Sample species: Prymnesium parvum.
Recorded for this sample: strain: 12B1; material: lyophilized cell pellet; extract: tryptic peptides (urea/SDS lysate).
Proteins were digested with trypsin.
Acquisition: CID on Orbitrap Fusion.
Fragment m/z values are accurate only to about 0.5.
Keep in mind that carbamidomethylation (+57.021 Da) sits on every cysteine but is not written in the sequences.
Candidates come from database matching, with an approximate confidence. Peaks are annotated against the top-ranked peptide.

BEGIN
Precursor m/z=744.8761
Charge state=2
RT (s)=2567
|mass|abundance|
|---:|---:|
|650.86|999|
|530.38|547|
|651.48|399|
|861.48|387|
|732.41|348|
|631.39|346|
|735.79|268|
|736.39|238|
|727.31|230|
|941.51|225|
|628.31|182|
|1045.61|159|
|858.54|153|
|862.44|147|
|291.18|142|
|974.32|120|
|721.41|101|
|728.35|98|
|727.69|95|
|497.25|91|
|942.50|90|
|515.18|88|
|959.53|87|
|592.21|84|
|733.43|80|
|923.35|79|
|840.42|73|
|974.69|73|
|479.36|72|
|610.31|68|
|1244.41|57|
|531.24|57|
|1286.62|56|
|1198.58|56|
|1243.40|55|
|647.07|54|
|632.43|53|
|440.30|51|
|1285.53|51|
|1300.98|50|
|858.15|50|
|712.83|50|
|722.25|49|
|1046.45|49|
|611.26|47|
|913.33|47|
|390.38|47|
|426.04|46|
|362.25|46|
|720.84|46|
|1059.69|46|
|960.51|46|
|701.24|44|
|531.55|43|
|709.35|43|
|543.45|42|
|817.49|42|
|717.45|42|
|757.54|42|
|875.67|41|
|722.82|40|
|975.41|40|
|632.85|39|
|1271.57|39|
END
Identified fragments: 291.18 (y3); 362.25 (y4); 530.38 (y6); 631.39 (y7); 732.41 (y8); 861.48 (y9); 974.69 (y10); 1045.61 (y11); 650.86 (y14^2); 515.18 (b6); 628.31 (b7); 757.54 (b8); 858.54 (b9); 959.53 (b10); 1198.58 (b13); 1285.53 (b14); 497.25 (b6-H2O); 610.31 (b7-H2O); 840.42 (b9-H2O); 941.51 (b10-H2O); 735.79 (p-H2O^2); 531.24 (y6 M+1); 632.43 (y7 M+1); 733.43 (y8 M+1); 862.44 (y9 M+1); 942.50 (b10-H2O M+1); 960.51 (b10 M+1); 1046.45 (y11 M+1)
Ranking:
1. STPSAALETTPAASGK, probability 99%
Modified residues: none
Error: -6.1 ppm
Intensity explained: 65%
Bonds covered: 10 of 15
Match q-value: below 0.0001
Species: Prymnesium parvum
Neutral mass: 1487.738 Da
Stretches of unproven order: S1-T2, P3-A5, P11-A12, G15-K16